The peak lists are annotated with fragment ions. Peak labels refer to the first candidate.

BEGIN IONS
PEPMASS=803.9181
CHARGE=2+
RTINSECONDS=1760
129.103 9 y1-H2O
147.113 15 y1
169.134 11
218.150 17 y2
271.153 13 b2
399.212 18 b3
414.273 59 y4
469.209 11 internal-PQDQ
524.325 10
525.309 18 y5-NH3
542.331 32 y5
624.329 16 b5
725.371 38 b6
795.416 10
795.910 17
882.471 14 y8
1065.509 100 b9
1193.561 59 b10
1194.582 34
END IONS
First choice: NRQPQTPQDQPVAK 0.99
Calculated mass: 1605.8223 Da
Intensity explained: 83%
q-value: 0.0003
From protein: LA RNA binding protein, putative (Tc00.1047053511367.60, Q4DYI6)
Protein positions: 196-209
Protein's organism: Trypanosoma cruzi

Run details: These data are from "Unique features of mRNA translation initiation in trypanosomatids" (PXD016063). The study covers Leishmania tarentolae and Trypanosoma cruzi strain CL Brener. The proteins were cleaved with trypsin. Measurements were performed with Q Exactive as the instrument.